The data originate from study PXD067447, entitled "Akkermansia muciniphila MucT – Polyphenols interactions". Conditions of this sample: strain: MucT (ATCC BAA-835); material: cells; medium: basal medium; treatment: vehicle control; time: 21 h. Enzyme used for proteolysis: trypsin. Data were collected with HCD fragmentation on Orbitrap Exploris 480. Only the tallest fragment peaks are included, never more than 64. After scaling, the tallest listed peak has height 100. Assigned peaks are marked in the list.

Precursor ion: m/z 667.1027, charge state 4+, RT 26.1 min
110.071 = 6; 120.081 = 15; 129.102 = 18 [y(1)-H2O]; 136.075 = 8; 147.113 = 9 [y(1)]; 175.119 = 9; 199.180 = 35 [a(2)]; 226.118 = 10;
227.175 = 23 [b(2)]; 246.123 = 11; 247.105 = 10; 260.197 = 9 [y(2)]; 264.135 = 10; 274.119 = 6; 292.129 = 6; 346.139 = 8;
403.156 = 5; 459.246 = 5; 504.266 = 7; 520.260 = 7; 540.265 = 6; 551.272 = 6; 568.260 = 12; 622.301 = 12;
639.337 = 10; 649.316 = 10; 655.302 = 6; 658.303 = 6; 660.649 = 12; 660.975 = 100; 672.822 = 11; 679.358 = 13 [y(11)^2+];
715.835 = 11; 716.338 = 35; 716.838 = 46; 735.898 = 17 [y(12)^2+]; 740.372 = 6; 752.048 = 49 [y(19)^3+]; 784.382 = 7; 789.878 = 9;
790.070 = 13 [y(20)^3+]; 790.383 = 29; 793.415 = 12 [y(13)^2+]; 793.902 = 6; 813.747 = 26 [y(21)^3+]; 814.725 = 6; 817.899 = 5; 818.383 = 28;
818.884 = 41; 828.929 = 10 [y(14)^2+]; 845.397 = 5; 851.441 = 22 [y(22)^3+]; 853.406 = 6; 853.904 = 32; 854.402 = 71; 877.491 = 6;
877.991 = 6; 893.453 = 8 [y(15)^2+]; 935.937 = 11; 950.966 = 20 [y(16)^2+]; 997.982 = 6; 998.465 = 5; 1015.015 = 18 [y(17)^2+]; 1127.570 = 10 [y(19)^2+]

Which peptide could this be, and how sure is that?
#1 ILANPQKDEADIAQQRENIEELK (99%)